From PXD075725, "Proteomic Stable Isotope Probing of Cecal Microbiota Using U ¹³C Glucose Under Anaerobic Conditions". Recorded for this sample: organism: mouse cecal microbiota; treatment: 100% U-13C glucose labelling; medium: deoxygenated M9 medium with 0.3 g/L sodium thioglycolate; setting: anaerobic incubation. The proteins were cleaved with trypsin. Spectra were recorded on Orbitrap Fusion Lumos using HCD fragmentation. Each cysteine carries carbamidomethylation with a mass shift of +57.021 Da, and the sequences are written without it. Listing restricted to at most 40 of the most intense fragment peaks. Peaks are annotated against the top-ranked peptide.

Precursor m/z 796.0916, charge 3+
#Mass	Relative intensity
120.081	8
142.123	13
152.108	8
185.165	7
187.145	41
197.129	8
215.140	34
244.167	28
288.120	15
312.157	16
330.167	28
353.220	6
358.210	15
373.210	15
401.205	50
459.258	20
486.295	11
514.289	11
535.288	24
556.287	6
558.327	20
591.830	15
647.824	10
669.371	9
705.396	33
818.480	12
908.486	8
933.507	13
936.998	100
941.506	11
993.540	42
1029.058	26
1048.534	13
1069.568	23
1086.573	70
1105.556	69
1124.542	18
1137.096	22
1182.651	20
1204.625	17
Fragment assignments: 120.08 = immonium F; 187.15 = a2; 197.13 = b2-H2O; 215.14 = b2; 244.17 = y2; 288.12 = int TDA; 312.16 = b3-H2O; 330.17 = b3; 358.21 = y3; 373.21 = a4; 401.21 = b4; 459.26 = y4; 486.30 = a5; 514.29 = b5; 535.29 = b10(2+); 558.33 = y5; 591.83 = b11(2+); 705.40 = y6; 818.48 = y7; 908.49 = y16(2+); 933.51 = y8; 937.00 = y17(2+); 941.51 = b9; 993.54 = y18(2+); 1029.06 = y19(2+); 1048.53 = y9; 1069.57 = b10; 1086.57 = y20(2+); 1105.56 = y10; 1137.10 = y21(2+); 1182.65 = b11; 1204.63 = y11
Peptide: LTDAIGDRVQLVGDDLFVTNPK, very strong, 99%
PTMs: none
Calculated monoisotopic mass: 2385.2540 Da
Precursor error: -0.4 ppm
Intensity explained: 92%
Neutral mass: 2385.253 Da